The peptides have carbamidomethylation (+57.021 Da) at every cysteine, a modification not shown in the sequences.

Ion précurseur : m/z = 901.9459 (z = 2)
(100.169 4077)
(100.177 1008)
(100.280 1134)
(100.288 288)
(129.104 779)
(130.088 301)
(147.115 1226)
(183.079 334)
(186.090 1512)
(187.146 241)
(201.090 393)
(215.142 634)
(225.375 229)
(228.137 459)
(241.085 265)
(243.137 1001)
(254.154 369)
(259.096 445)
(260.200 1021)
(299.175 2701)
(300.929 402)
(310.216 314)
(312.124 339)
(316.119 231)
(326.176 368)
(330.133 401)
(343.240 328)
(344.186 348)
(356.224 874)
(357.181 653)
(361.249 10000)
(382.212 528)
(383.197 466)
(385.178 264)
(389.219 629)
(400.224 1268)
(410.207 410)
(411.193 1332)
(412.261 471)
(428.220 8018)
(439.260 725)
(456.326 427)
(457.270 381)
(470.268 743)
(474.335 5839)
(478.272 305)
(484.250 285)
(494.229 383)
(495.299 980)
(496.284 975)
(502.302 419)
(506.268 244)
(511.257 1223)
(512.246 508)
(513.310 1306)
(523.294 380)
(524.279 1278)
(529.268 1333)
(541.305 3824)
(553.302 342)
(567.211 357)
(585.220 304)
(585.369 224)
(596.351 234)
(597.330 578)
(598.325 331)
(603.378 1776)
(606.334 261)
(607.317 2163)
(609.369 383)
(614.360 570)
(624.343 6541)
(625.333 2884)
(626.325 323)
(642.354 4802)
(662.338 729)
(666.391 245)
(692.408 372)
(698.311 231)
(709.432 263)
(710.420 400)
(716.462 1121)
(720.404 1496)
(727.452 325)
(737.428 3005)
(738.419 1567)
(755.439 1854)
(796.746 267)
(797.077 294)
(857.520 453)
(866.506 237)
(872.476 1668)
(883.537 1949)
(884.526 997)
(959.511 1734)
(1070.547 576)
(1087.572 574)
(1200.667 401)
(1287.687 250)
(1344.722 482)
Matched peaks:
147.115 y1
389.219 y3
502.302 y4
662.338 y5
872.476 y7
959.511 y8
1087.572 y9
1200.667 y10
1287.687 y11
1344.722 y12
201.090 b2
330.133 b3
129.104 y1-H2O
130.088 y1-NH3
1070.547 y9-NH3
183.079 b2-H2O
312.124 b3-H2O
585.220 b6-H2O
698.311 b7-H2O
Top hit: EAEEGSLQSPICLNQK (confidence 90%)
Mods: only the fixed ones
Monoisotopic mass: 1801.8516 Da
Precursor error: +14.2 ppm
Explained intensity: 11%
Cleavages seen: 12 of 15
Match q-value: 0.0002
Species: Carnobacterium maltaromaticum
Observed mass: 1801.877 Da

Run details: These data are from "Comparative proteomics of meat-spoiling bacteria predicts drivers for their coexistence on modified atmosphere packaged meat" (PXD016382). Experimental condition: material: bacterial cells; medium: meat simulation medium; time: exponential growth phase. Digest: trypsin. Instrument: Q Exactive HF-X, HCD.